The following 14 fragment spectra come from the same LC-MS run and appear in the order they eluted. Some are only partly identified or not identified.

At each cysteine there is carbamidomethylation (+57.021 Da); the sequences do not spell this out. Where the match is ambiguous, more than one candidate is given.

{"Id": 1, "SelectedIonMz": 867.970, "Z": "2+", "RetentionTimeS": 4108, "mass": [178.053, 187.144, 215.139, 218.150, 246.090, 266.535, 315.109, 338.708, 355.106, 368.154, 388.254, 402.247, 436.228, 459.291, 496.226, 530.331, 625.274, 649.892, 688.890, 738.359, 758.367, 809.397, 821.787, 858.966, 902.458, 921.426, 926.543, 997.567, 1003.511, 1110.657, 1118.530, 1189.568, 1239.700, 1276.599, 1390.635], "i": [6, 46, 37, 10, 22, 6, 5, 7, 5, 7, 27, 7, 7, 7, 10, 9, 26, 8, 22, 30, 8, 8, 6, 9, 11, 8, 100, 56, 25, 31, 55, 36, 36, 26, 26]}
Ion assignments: 402.247: y4, 926.543: y9, 997.567: y10, 1110.657: y11, 1239.700: y12, 688.890: y13^2+, 496.226: b4, 625.274: b5, 738.359: b6, 809.397: b7, 858.966: prec-H2O^2+, 368.154: int THE
Call: AWTHELAPGKLEGGLR
Confidence: 90%
Modified residues: none; Measured neutral mass: 1733.925 Da; Order taken from the database: A1-T3, P8-E12, G13-R16

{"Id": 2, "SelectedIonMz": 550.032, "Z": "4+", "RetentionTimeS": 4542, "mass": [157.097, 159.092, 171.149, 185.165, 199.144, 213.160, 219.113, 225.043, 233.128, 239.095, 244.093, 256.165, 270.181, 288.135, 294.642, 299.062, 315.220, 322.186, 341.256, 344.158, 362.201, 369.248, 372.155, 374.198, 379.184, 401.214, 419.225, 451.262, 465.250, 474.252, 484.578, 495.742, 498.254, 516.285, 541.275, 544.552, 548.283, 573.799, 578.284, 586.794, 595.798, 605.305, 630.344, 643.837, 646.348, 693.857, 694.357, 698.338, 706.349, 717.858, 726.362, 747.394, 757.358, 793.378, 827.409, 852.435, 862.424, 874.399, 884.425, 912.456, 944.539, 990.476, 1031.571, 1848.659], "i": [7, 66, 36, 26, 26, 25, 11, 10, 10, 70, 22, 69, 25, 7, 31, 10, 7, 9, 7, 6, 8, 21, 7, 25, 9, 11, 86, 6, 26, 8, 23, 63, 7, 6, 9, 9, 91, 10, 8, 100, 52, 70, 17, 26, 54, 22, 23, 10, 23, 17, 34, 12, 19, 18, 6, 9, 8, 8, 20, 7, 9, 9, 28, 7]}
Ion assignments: 362.201: y3, 419.225: y4, 605.305: y5, 706.349: y6, 793.378: y7, 244.093: b2, 862.424: b7, 990.476: b8, 495.742: b8^2+, 595.798: b10^2+, 401.214: y4-H2O, 294.642: y5-NH3^2+, 586.794: b10-H2O^2+, 693.857: b12-H2O^2+, 694.357: b12-NH3^2+, 288.135: int TW, 747.394: int PHREVQ, 159.092: immonium W
Call: DQPHREVQLSLTSTWGSQK
Confidence: 99%
Modified residues: none; Measured neutral mass: 2196.099 Da; Order taken from the database: D1-Q2, P3-V7, L9-S10, L11-T12, S17-K19

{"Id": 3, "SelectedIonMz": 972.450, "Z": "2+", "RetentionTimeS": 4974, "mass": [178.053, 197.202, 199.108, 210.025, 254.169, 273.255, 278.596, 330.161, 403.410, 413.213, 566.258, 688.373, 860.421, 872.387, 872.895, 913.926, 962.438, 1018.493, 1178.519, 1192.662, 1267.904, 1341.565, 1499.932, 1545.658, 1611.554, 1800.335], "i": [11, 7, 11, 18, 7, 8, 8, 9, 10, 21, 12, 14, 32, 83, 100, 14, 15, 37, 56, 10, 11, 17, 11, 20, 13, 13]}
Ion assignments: 688.373: y6, 860.421: y8, 1018.493: y10, 1178.519: y11, 1341.565: y12, 1545.658: y14, 872.387: y16^2+, 199.108: int PT, 413.213: int QGNI, 566.258: int PTGFY, 872.895: y16^2+ M+1
Call: ISPTGFYCASGDTQGNIR
Confidence: 90%
Modified residues: only the fixed ones; Measured neutral mass: 1942.885 Da; Order taken from the database: I1-S2, P3-T4, G5-F6, A9-S10, G11-D12, T13-R18

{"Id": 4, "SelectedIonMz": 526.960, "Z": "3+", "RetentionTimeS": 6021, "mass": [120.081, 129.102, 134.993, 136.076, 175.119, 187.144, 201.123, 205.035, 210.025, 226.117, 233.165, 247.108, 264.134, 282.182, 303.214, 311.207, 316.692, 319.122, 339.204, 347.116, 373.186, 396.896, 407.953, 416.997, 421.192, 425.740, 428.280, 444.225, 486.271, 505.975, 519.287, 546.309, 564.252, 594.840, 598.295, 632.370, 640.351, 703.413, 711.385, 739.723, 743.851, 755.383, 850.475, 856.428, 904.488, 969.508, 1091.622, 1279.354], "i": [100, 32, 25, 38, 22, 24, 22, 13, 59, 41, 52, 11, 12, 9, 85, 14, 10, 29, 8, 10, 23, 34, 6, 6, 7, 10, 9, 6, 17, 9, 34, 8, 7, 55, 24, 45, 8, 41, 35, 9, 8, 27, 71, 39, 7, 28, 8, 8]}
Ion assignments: 175.119: y1, 303.214: y2, 519.287: y4, 632.370: y5, 316.692: y5^2+, 703.413: y6, 850.475: y7, 425.740: y7^2+, 1091.622: y10, 546.309: y10^2+, 594.840: y11^2+, 396.896: y11^3+, 373.186: b3-H2O, 598.295: b6-H2O, 711.385: b7-H2O, 264.134: a2, 226.117: int PGA, 339.204: int PGAI, 486.271: int PGAIF, 120.081: immonium F, 136.076: immonium Y
Call: QYVPGAIFAITDKR
Confidence: 99%
Modified residues: none; Measured neutral mass: 1577.858 Da; Order taken from the database: Q1-V3, G5-I7, T11-D12

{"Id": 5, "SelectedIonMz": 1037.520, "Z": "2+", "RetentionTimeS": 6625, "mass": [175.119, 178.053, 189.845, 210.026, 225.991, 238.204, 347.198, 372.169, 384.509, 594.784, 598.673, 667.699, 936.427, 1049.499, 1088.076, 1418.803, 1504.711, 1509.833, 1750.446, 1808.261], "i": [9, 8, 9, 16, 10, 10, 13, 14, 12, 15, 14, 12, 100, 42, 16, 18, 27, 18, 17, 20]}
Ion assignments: 175.119: y1, 347.198: y3, 936.427: y8, 1049.499: y9, 1504.711: y13
Call: ELEVVNNNLISMQNEATR
Confidence: 90%
Modified residues: none; Measured neutral mass: 2073.025 Da; Order taken from the database: E1-V5, N6-L9, S11-E15, A16-T17

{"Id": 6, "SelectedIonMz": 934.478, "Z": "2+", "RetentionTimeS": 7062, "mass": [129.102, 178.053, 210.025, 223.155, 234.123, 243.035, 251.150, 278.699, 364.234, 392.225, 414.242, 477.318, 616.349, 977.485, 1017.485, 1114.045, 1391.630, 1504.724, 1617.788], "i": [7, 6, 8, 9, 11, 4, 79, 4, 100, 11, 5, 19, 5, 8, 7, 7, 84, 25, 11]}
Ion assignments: 1391.630: y12, 1504.724: y13, 1617.788: y14, 251.150: b2, 364.234: b3, 477.318: b4, 129.102: y1-H2O, 223.155: a2
Call: LHILPLDIDCDESISK
Confidence: 60%
Alternative assignments: something unlisted 40%
Measured neutral mass: 1866.941 Da

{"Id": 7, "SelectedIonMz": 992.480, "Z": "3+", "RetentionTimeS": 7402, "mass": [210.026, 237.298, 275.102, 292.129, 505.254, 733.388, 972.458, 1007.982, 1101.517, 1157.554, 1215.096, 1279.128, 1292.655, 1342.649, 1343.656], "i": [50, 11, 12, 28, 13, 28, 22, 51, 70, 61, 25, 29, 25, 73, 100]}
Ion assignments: 733.388: y6, 972.458: y16^2+, 1007.982: y17^2+, 1157.554: y19^2+, 1342.649: y23^2+, 292.129: b2, 275.102: b2-NH3
Call: YQGAEILWAQEEHKNMGAWSFVQPR
Confidence: 60%
Alternative assignments: something unlisted 40%
Measured neutral mass: 2974.418 Da

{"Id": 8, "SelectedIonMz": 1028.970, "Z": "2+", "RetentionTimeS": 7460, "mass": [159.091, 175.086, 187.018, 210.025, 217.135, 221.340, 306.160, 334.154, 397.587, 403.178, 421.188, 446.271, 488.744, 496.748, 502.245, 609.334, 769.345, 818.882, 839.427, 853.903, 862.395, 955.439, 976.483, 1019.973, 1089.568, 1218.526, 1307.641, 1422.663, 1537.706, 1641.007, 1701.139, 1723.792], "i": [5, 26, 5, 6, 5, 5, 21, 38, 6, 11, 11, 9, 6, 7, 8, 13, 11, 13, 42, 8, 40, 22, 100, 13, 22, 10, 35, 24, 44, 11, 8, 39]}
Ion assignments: 446.271: y4, 609.334: y5, 839.427: y7, 976.483: y8, 488.744: y8^2+, 1089.568: y9, 1307.641: y11, 1422.663: y12, 1537.706: y13, 769.345: y13^2+, 818.882: y14^2+, 1723.792: y15, 862.395: y15^2+, 955.439: y16^2+, 334.154: b2, 421.188: b3, 1218.526: b10, 403.178: b3-H2O, 502.245: b4-H2O, 306.160: a2, 1019.973: prec-H2O^2+, 159.091: immonium W
Call: FWSVDDSMIHTEYSALR
Confidence: 99%
Modified residues: none; Measured neutral mass: 2055.925 Da; Order taken from the database: S7-M8, T11-E12, S14-R17

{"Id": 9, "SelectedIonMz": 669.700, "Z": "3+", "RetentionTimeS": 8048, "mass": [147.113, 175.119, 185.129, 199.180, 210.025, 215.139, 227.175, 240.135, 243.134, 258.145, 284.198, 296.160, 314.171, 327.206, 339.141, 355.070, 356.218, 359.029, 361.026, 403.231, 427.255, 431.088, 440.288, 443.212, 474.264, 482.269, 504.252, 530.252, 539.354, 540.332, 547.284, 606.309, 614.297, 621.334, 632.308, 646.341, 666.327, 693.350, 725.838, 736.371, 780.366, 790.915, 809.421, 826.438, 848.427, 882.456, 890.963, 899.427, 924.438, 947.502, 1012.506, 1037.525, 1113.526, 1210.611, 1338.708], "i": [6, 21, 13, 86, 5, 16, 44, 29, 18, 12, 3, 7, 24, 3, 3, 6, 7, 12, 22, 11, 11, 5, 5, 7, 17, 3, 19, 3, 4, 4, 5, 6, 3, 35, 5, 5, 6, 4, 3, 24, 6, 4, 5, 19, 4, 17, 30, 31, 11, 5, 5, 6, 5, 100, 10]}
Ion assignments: 175.119: y1, 403.231: y3, 474.264: y4, 621.334: y5, 736.371: y6, 899.427: y7, 1012.506: y8, 1210.611: y10, 1338.708: y11, 790.915: y13^2+, 826.438: y14^2+, 890.963: y15^2+, 947.502: y16^2+, 227.175: b2, 356.218: b3, 427.255: b4, 540.332: b5, 882.456: y15-NH3^2+, 199.180: a2, 185.129: int AL, 215.139: int TI, 240.135: int EK-H2O, 243.134: int LE, 258.145: int EK, 296.160: int LEA-H2O, 314.171: int LEA, 327.206: int KPT, 440.288: int KPTI, 443.212: int EALE
Call: ILEALEKPTIYDFAIDR
Confidence: 99%
Modified residues: none; Measured neutral mass: 2006.078 Da; Order taken from the database: P8-T9, I15-D16

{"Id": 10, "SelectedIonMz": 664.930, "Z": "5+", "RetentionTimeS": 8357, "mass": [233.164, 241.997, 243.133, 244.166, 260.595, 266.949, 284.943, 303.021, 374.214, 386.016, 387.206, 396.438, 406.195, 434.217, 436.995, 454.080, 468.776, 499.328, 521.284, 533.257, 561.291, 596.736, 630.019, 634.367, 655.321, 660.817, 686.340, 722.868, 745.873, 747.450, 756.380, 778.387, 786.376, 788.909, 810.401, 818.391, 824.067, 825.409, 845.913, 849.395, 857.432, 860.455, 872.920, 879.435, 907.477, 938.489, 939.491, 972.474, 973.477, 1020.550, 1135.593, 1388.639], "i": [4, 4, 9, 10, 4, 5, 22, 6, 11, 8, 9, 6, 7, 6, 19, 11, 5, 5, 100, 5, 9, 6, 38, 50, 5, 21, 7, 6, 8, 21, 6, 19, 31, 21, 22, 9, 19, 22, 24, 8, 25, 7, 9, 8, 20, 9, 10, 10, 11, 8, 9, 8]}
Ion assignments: 374.214: y3, 521.284: y4, 634.367: y5, 747.450: y6, 907.477: y7, 1020.550: y8, 1135.593: y9, 788.909: y13^2+, 972.474: y16^2+, 778.387: y19^3+, 872.920: b14^2+, 686.340: b17^3+, 387.206: int LCI, 406.195: int LEY
Call: NDKPYQLEYLLHDDPSKEDLCIIFQAR
Confidence: 90%
Modified residues: only the fixed ones; Measured neutral mass: 3319.614 Da; Order taken from the database: N1-E8, Y9-L11, H12-D14, P15-K17, Q25-R27

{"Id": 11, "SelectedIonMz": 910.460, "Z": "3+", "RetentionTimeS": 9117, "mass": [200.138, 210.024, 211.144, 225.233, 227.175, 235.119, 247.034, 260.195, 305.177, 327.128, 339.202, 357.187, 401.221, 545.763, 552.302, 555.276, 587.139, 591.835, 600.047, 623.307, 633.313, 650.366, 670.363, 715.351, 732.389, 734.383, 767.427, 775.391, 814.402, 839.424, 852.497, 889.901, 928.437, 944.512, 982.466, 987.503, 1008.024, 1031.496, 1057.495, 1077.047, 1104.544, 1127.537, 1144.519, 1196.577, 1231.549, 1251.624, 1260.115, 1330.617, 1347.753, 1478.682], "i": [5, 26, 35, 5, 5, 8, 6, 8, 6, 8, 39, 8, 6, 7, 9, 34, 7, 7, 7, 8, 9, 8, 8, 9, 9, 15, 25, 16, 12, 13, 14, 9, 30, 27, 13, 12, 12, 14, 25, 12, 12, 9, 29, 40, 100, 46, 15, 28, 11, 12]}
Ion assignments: 260.195: y2, 552.302: y4, 814.402: y6, 928.437: y7, 1057.495: y8, 1144.519: y9, 1231.549: y10, 1330.617: y11, 1031.496: y17^2+, 1260.115: y21^2+, 211.144: b2, 339.202: b3, 555.276: b5, 767.427: b7
Call: PIQTDLVGKWNFVSSENFDEYLK
Confidence: 90%
Modified residues: none; Measured neutral mass: 2728.358 Da; Order taken from the database: P1-I2, T4-D5, G8-F12, F18-D19, E20-Y21, L22-K23

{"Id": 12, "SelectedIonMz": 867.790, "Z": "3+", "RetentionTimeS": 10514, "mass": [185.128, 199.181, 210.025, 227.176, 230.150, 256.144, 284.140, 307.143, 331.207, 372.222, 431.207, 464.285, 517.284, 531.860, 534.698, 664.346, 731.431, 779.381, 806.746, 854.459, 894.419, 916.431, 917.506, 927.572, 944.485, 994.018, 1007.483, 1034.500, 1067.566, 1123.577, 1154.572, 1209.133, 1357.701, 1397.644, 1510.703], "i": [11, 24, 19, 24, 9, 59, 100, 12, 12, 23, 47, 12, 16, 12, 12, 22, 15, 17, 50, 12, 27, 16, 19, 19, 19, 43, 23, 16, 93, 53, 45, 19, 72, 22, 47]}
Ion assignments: 731.431: y6, 917.506: y7, 1357.701: y11, 944.485: y16^2+, 994.018: y17^2+, 1067.566: y18^2+, 1209.133: y20^2+, 185.128: b2, 431.207: int PWF
Call: AIPWFVSDVTKPDLDWTIEQLK
Confidence: 90%
Modified residues: none; Measured neutral mass: 2600.348 Da; Order taken from the database: A1-I2, P3-W4, S7-K11, P12-D15, T17-K22

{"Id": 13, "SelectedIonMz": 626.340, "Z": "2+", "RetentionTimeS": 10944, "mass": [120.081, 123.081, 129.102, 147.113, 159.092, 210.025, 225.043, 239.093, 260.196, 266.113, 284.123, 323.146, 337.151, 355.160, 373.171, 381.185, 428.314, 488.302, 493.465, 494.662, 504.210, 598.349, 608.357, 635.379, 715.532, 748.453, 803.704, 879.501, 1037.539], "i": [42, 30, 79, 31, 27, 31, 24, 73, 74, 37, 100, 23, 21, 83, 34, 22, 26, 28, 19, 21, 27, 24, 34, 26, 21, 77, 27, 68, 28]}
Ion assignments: 147.113: y1, 260.196: y2, 488.302: y4, 748.453: y6, 879.501: y7, 373.171: b4, 504.210: b5, 129.102: y1-H2O, 284.123: b3-H2O, 355.160: b4-H2O, 120.081: immonium F
Call: (+42.01)-ATSAMFILDLK
Confidence: 99%
Modified residues: acetylation on the N-terminus; Measured neutral mass: 1250.665 Da; Order taken from the database: A1-A4, F6-I7, L8-D9

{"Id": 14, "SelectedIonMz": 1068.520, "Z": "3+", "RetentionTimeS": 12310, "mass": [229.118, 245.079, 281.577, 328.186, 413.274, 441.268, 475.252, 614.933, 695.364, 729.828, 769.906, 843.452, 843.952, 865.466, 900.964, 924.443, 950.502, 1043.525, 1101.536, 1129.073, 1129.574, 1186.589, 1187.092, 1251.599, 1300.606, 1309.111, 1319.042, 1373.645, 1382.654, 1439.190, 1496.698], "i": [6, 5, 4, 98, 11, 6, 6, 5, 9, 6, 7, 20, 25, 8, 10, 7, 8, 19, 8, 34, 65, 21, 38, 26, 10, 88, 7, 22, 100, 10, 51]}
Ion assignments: 695.364: y6, 865.466: y8, 769.906: y13^2+, 843.452: y14^2+, 900.964: y15^2+, 950.502: y16^2+, 1043.525: y18^2+, 1129.073: y20^2+, 1186.589: y21^2+, 328.186: b3, 441.268: b4, 1373.645: y24-NH3^2+, 413.274: a4, 843.952: y14^2+ M+1, 1129.574: y20^2+ M+1, 1187.092: y21^2+ M+1
Call: VIDIFDEDGNGEVDFREFIQGISQFSVK
Confidence: 90%
Modified residues: none; Measured neutral mass: 3202.538 Da; Order taken from the database: V1-D3, F5-E7, G9-N10, G11-E12, R16-Q20, G21-I22, S23-K28

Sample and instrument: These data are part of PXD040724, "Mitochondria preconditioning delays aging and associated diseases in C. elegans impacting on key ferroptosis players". Sample species: Caenorhabditis elegans. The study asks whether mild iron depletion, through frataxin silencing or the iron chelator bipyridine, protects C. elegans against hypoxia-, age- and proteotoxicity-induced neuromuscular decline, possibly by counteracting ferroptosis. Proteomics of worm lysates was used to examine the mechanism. Sample details: material: whole worms; extract: tryptic digest of worm lysate. enzyme=trypsin. Acquisition was done on Q Exactive.